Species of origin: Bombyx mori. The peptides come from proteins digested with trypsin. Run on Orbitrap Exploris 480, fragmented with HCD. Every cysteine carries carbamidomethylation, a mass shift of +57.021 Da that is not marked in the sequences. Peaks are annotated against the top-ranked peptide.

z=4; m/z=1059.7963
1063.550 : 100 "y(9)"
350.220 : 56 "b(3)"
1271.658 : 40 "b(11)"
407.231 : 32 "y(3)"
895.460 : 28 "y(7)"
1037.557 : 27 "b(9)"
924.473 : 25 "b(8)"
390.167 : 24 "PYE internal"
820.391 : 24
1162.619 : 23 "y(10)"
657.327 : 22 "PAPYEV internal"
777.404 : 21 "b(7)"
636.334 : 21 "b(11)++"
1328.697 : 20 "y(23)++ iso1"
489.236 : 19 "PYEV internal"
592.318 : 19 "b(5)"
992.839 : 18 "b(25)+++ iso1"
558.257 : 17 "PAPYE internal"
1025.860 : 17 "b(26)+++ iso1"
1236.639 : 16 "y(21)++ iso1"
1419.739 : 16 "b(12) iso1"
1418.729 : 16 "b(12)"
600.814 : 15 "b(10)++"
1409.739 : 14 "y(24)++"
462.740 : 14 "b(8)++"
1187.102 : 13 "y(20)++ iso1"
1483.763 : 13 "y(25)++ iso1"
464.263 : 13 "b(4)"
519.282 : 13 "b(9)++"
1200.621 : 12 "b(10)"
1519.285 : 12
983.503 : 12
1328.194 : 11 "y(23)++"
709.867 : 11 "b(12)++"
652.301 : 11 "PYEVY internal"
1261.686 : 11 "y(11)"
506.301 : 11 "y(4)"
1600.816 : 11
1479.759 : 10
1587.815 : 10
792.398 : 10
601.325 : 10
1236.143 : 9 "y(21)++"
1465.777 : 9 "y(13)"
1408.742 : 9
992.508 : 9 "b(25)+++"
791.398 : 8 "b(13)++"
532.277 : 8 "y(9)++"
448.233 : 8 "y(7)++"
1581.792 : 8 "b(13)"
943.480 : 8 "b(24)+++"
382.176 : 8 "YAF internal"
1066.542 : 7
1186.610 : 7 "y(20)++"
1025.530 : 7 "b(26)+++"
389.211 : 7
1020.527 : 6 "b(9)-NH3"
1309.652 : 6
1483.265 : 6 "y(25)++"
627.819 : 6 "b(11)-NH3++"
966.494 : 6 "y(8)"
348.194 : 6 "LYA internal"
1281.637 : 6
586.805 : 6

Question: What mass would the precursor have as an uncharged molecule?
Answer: 4235.156 Da, i.e. (m/z − 1.00728) × 4.

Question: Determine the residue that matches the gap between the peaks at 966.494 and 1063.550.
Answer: The step is 97.056; proline (P) has residue mass 97.053 and matches it.

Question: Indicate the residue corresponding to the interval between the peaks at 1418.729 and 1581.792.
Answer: The residue matching the gap of 163.063 is tyrosine (Y), residue mass 163.063.

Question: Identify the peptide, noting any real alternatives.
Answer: VHLNQGQFLYAFYIAVIQRPDCHGFVVPAPYEVYPK, confident, 99%

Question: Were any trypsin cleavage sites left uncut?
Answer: The peptide contains none.

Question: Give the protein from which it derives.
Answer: Sex-specific storage-protein 2 (SP2, P20613), residues 133 to 168.

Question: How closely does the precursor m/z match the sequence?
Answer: The m/z should be 1059.7937 in theory, so the error is +2.5 ppm.

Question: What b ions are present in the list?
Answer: b3, b4, b5, b7, b8, b9, b10, b11, b12, b13, b24, b25 and b26.